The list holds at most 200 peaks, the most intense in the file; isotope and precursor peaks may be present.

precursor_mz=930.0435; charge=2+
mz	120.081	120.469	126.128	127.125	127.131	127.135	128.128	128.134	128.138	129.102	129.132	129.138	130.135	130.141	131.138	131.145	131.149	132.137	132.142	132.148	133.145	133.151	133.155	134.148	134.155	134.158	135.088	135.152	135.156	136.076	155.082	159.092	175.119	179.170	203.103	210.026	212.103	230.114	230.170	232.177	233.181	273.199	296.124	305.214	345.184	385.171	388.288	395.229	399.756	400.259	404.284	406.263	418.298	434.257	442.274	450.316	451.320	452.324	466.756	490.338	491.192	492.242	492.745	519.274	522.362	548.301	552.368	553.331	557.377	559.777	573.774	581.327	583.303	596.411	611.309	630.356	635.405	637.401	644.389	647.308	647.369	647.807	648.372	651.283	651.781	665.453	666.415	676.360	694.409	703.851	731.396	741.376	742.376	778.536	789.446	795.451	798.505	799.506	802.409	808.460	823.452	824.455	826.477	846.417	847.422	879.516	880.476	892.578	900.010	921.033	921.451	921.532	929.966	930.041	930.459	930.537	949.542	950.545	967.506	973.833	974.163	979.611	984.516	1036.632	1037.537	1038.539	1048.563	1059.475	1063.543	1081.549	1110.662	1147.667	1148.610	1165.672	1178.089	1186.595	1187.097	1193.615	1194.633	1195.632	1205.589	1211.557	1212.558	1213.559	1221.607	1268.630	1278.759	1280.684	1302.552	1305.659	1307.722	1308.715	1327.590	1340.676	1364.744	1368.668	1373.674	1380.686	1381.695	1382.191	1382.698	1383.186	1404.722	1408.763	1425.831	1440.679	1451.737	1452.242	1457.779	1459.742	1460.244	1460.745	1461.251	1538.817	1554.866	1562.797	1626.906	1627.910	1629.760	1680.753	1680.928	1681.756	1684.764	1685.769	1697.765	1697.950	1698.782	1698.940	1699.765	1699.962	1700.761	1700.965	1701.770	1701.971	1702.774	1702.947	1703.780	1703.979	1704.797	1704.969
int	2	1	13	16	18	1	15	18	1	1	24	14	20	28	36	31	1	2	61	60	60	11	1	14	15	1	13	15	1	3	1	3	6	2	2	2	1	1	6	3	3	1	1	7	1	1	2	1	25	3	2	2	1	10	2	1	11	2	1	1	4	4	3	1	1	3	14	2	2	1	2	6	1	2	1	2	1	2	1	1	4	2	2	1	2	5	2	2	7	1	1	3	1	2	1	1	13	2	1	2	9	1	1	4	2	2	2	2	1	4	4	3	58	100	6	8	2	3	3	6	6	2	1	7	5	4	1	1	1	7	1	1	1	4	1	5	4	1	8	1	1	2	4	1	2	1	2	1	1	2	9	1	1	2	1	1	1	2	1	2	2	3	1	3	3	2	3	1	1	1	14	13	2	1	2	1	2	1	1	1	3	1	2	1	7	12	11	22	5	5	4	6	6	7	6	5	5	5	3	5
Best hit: [TMTpro]-EFLEGSNLITK[TMTpro]
Reliability: 99%
Also possible: nothing close
Formula: C72[13C]14H141N15[15N]4O25
Calculated monoisotopic mass: 1858.0697 Da
Precursor mass error: +1.5 ppm
Matched intensity: 60%
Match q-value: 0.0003
Protein: SLIT-ROBO Rho GTPase-activating protein 1 (Srgap1, Q91Z69)
Residues: 445-455
Protein's organism: Mus musculus
Neutral mass: 1858.072 Da
Fragment annotation: 451.320 [y_1] | 552.368 [y_2] | 665.453 [y_3] | 778.536 [y_4] | 892.578 [y_5] | 979.611 [y_6] | 1036.632 [y_7] | 1165.672 [y_8] | 1278.759 [y_9] | 1425.831 [y_10] | 434.257 [b_1] | 581.327 [b_2] | 694.409 [b_3] | 823.452 [b_4] | 880.476 [b_5] | 967.506 [b_6] | 1081.549 [b_7] | 1194.633 [b_8] | 1307.722 [b_9] | 1408.763 [b_10] | 1147.667 [y_8-H2O] | 1063.543 [b_7-H2O] | 406.263 [a_1] | 553.331 [a_2] | 666.415 [a_3] | 921.033 [p-H2O++] | 930.041 [p++] | 120.081 [Imm-F] | 305.214 [tag ion] | 126.128 [reporter] | 127.125 [reporter] | 127.131 [reporter] | 127.135 [reporter] | 128.128 [reporter] | 128.134 [reporter] | 128.138 [reporter] | 129.132 [reporter] | 129.138 [reporter] | 130.135 [reporter] | 130.141 [reporter] | 131.138 [reporter] | 131.145 [reporter] | 131.149 [reporter] | 132.137 [reporter] | 132.142 [reporter] | 132.148 [reporter] | 133.145 [reporter] | 133.151 [reporter] | 133.155 [reporter] | 134.148 [reporter] | 134.155 [reporter] | 134.158 [reporter] | 135.152 [reporter] | 135.156 [reporter] | 452.324 [y_1 iso1] | 824.455 [b_4 iso1] | 921.532 [p-H2O++ iso1] | 930.537 [p++ iso1] | 1195.632 [b_8 iso1] | 1308.715 [b_9 iso1]

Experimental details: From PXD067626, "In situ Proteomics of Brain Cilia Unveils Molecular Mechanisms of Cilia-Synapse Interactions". Source species: Mus musculus. Proximity biotinylation with an Arl13b-TurboID knock-in mouse was used to map the proteome of primary cilia in brain and compare it with kidney cilia. Streptavidin-enriched biotinylated proteins from TurboID and control tissues were quantified by multiplexed TMTpro proteomics after high-pH fractionation. Streptavidin bead enrichment of biotinylated proteins, on-bead trypsin digestion, TMTpro labelling, pooling, high-pH reversed-phase fractionation (6 or 12 fractions); nanoLC on Accucore C18 with FAIMS on Orbitrap Exploris 480 or Ascend, HCD MS2. The digestion used trypsin. Fragmentation technique: HCD.